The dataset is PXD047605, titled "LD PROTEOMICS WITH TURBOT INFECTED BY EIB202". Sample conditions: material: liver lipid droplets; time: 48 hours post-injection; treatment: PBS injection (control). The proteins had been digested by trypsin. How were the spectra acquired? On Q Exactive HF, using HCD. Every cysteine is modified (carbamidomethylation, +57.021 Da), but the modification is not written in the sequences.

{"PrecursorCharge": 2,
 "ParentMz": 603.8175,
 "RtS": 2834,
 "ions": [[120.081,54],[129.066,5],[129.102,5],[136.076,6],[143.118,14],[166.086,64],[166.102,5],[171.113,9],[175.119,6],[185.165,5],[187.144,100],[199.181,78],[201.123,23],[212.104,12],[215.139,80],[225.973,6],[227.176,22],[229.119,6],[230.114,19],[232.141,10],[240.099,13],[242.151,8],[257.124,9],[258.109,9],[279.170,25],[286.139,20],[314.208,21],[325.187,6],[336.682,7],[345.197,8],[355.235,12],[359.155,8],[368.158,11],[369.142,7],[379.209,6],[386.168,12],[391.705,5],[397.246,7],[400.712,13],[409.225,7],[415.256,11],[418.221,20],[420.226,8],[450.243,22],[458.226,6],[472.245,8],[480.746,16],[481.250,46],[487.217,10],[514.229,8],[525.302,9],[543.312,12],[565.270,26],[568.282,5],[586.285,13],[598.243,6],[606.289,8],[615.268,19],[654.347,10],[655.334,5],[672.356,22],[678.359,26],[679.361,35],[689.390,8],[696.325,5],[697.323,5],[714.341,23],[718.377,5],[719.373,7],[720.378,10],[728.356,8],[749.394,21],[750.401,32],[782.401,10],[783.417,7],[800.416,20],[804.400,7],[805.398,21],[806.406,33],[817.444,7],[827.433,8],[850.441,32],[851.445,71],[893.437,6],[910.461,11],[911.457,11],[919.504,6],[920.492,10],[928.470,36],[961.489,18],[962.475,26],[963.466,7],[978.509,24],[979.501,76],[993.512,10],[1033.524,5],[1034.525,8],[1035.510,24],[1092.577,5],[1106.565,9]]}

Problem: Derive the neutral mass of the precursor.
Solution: 1205.620 Da; that is (m/z − 1.00728) times 2.

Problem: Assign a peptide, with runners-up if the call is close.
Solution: TIVTQEQQIF
Estimated confidence: 90%
Other possibilities: nothing close

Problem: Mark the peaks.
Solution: 120.081 -> F immonium, 166.086 -> y1, 187.144 -> a2, 215.139 -> b2, 279.170 -> y2, 314.208 -> b3, 359.155 -> int TQE, 368.158 -> int QEQ-H2O, 386.168 -> int QEQ, 397.246 -> b4-H2O, 415.256 -> b4, 458.226 -> int VTQE, 487.217 -> int TQEQ, 514.229 -> int QEQQ, 525.302 -> b5-H2O, 543.312 -> b5, 654.347 -> b6-H2O, 655.334 -> b6-NH3, 672.356 -> b6, 782.401 -> b7-H2O, 800.416 -> b7, 893.437 -> y7, 910.461 -> b8-H2O, 911.457 -> b8-H2O iso1, 928.470 -> b8

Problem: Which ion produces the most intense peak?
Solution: The annotation at m/z 187.144 is a2, which stands for the first 2 residues (TI), charge 1+, minus CO.

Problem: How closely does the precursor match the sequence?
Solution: Taking 603.8219 as the calculated m/z, the error equals -7.3 ppm.

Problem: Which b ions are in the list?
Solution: b2, b3, b4, b5, b6, b7 and b8.